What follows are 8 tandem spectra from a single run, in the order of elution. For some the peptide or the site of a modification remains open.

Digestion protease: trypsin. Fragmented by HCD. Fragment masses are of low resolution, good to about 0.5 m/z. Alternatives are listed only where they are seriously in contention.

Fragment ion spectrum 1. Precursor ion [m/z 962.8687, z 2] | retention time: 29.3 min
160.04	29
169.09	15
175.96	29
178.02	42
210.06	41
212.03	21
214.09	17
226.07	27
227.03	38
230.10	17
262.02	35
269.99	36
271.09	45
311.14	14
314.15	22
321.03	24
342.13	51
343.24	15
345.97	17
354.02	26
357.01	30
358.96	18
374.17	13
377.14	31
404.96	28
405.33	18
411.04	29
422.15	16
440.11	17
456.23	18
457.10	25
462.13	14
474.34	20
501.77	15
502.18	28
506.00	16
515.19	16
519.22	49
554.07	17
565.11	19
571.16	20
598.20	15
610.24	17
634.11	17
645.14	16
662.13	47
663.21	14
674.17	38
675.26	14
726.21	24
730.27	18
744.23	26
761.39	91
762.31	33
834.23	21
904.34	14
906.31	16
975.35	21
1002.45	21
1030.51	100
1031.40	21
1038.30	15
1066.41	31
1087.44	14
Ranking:
* [+57.0215]-VGGAC[+57.0215]C[+57.0215]PM[+15.9949]C[+57.0215]PGDSTGTQP, probability 0.40
Precursor neutral mass: 1923.723 Da
Peaks accounted for: 342.13 b4 | 662.13 b6 | 271.09 b3 | 227.03 y2-NH3 | 762.31 y8 | 1066.41 b9 | 502.18 b5 | 226.07 y2-H2O | 314.15 a4 | 634.11 a6 | 214.09 b2 | 906.31 b8 | 1038.30 a9 | 663.21 b6 M+1

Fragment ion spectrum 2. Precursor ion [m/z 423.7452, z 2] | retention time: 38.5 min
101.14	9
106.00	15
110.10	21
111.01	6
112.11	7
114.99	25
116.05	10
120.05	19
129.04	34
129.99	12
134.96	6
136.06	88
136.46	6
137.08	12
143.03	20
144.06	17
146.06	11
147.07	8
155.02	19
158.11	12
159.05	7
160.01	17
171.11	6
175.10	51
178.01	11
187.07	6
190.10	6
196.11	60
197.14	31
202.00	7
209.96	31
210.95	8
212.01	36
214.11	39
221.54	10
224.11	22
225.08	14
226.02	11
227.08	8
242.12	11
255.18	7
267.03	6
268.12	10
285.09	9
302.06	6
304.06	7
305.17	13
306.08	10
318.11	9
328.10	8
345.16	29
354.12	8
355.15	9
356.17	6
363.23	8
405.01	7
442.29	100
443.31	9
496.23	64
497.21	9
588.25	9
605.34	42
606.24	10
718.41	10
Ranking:
* QLYPGLR, probability 0.99
PTMs: none | Precursor neutral mass: 845.476 Da | Peptide ends: one end was not made by the enzyme
Peaks accounted for: 442.29 y4 | 136.06 imm(Y) | 175.10 y1 | 605.34 y5 | 214.11 a2 | 345.16 y3 | 224.11 b2-H2O | 158.11 y1-NH3 | 242.12 b2 | 718.41 y6 | 606.24 y5 M+1 | 443.31 y4 M+1 | 101.14 a1 | 405.01 b3

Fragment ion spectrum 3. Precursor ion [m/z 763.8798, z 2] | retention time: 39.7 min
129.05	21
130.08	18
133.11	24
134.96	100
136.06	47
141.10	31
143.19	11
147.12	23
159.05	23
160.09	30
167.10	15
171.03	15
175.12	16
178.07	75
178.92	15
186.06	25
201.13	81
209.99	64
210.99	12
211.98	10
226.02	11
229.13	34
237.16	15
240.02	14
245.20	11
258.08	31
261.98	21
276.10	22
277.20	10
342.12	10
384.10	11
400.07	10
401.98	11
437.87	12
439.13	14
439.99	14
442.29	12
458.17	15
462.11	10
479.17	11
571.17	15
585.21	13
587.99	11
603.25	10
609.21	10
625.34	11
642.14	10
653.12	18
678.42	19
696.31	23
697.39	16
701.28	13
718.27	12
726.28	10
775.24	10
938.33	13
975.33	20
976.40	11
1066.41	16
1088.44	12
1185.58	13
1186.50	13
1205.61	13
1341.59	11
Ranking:
* [+57.0215]-KGVC[+57.0215]ESISGIYEK, probability 0.45
* K[+57.0215]GVC[+57.0215]ESISGIYEK, probability 0.25
Precursor neutral mass: 1525.745 Da
Peaks accounted for under the best match: 136.06 imm(Y) | 258.08 y2-H2O | 186.06 b1 | 696.31 y6 | 147.12 y1 | 276.10 y2 | 129.05 y1-H2O | 975.33 b9 | 439.13 y3 | 1185.58 y10 | 701.28 b6-NH3 | 1088.44 b10 | 718.27 b6 | 1341.59 y12 | 976.40 b9 M+1 | 226.02 b2-NH3 | 603.25 a5 | 609.21 y5 | 342.12 b3

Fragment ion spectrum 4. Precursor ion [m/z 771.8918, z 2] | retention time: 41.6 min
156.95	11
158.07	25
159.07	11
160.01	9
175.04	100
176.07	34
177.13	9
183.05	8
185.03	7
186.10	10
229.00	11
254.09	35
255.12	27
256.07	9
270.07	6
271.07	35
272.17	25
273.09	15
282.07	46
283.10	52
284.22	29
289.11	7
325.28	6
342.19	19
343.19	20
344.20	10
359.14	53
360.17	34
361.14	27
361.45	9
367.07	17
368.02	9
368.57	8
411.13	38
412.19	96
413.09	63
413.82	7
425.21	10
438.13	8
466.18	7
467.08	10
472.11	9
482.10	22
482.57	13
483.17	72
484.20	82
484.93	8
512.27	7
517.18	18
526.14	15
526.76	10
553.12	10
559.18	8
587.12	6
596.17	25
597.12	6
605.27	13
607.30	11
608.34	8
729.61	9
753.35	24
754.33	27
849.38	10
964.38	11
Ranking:
* IRISHELDSASSEV, probability 0.45
Precursor neutral mass: 1541.769 Da
Peaks accounted for: 964.38 b8 | 607.30 b5 | 849.38 b7 | 270.07 b2

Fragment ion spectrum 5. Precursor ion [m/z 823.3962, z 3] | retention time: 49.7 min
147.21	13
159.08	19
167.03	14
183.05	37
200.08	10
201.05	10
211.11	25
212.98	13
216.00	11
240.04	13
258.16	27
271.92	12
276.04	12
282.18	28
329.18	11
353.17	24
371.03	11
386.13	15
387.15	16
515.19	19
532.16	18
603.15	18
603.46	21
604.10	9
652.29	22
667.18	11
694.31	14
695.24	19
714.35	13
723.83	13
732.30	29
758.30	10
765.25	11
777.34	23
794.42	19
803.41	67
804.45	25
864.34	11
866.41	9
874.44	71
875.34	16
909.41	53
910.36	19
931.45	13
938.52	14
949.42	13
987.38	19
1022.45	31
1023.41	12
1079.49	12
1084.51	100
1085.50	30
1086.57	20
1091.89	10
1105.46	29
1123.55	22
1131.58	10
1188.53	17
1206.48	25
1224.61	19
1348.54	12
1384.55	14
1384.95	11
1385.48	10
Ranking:
* SAVAGDH[+57.0215]VDLTTC[+57.0215]PLAAEAQQEK, probability 0.60
* SAVAGD[+57.0215]HVDLTTC[+57.0215]PLAAEAQQEK, probability 0.15
Precursor neutral mass: 2467.167 Da
Peaks accounted for under the best match: 1084.51 y10 | 874.44 y8 | 803.41 y7 | 909.41 b9 | 1022.45 b10 | 1085.50 y10 M+1 | 732.30 y6 or b14-H2O^2 | 258.16 b3 | 804.45 y7 M+1 | 1123.55 b11 | 603.46 y5 | 910.36 b9 M+1 | 695.24 b7 or y18^3 | 987.38 y9 | 1224.61 b12 | 159.08 b2 | 794.42 b8 | 532.16 y4 | 387.15 y3-NH3 | 875.34 y8 M+1 | 386.13 b5 or y3-H2O | 1384.55 b13 | 723.83 y13^2 | 147.21 y1 | 714.35 y6-H2O or y19^3 | 240.04 b3-H2O | 1023.41 b10 M+1 | 276.04 y2 | 329.18 b4

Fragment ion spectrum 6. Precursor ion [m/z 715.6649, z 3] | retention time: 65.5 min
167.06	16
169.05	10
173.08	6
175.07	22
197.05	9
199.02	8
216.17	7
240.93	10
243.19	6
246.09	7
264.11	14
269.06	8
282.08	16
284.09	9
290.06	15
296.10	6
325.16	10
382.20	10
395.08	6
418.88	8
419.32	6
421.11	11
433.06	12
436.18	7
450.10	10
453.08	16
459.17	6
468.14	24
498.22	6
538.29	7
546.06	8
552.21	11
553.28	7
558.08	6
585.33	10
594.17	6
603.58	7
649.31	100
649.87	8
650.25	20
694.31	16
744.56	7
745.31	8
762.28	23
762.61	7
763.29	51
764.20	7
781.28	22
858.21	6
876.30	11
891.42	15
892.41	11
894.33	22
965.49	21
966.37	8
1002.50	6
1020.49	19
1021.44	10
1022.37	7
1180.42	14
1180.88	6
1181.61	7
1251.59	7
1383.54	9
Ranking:
* [+57.0215]-HSWPESLAC[+57.0215]EELPVYDR, probability 0.40
* H[+57.0215]SWPESLAC[+57.0215]EELPVYDR, probability 0.30
Precursor neutral mass: 2143.973 Da
Peaks accounted for under the best match: 649.31 y5 | 763.29 b6-H2O | 468.14 b3 | 762.28 y6 | 175.07 y1 | 781.28 b6 | 894.33 b7 | 965.49 b8 | 1020.49 y8 | 282.08 b2 | 167.06 a1 | 453.08 y3 | 694.31 b5 | 891.42 y7 | 290.06 y2 | 1180.42 y9 | 264.11 b2-H2O | 552.21 y4 | 892.41 y7 M+1 | 876.30 b7-H2O | 1021.44 y8 M+1 | 325.16 y5^2 | 382.20 y6^2 or b6-H2O^2 | 450.10 b3-H2O | 1383.54 b11 | 745.31 y6-NH3 | 966.37 b8 M+1 | 436.18 y3-NH3 | 764.20 b6-H2O M+1 | 1251.59 y10 | 1002.50 y8-H2O

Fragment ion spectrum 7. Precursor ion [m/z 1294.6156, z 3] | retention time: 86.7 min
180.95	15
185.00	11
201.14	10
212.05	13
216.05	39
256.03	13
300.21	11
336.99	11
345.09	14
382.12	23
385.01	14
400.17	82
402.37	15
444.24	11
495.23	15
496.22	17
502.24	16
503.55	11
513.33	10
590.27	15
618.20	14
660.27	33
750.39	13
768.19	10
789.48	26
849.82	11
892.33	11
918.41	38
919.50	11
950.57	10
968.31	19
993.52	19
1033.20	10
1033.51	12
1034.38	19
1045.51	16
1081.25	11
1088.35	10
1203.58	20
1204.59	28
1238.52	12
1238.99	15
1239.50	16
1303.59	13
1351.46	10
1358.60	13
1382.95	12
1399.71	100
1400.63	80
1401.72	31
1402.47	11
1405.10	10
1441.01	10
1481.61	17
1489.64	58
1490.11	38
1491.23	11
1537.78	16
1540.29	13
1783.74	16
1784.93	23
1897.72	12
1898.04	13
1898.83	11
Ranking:
* SQTTISWTPFQESSEYIISC[+57.0215]HPVGIDEEPLQFR, probability 0.90
PTMs: carbamidomethylation on C20 | Precursor neutral mass: 3880.825 Da | Peptide ends: one end was not made by the enzyme
Peaks accounted for: 1399.71 y12 | 400.17 b4-H2O | 1400.63 y12 M+1 | 1489.64 y25^2 | 216.05 b2 | 918.41 y7 | 660.27 y5 | 789.48 y6 | 1203.58 y10 | 993.52 b17^2 | 1783.74 y15 | 1238.99 y21^2 | 590.27 a6 | 618.20 b6 | 1358.60 y23-NH3^2 or y23-H2O^2 | 1303.59 y22^2 | 1898.04 y32^2 | 1033.51 y8 | 919.50 y7 M+1 | 892.33 y15^2 | 1441.01 y24^2 | 768.19 y19^3

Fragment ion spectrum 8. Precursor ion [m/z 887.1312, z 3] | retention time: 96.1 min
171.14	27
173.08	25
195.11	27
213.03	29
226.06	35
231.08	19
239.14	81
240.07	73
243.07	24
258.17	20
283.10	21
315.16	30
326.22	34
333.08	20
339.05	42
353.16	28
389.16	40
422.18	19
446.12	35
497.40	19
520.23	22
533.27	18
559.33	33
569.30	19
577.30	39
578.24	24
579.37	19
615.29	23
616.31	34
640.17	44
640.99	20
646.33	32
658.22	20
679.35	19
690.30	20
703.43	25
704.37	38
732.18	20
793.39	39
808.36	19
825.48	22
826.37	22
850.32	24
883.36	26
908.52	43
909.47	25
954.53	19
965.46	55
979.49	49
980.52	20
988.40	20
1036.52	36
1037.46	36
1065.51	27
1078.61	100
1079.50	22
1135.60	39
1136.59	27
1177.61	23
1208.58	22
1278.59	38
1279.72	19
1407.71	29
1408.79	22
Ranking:
* QKPQITEEQLETVVADFSGLLE[+57.0215]K, probability 0.30
* QKPQITEEQLETVVAD[+57.0215]FSGLLEK, probability 0.25
* QKPQITEEQLE[+57.0215]TVVADFSGLLEK, probability 0.10
Precursor neutral mass: 2658.372 Da
Peaks accounted for under the best match: 239.14 b2-H2O | 965.46 y8 | 979.49 b17^2 | 1135.60 y10 | 577.30 b5-H2O | 704.37 b12-H2O^2 | 1036.52 y9 | 446.12 y3 | 326.22 a3 | 616.31 y5 | 559.33 y4 | 315.16 y2-H2O | 1407.71 b12-H2O | 1065.51 b9-NH3 | 1136.59 y10 M+1 | 703.43 y6 | 850.32 y7 | 1177.61 b10-H2O | 825.48 b7 | 1408.79 b12-H2O M+1 | 333.08 y2 | 808.36 b7-NH3 | 954.53 b8 | 679.35 b6-NH3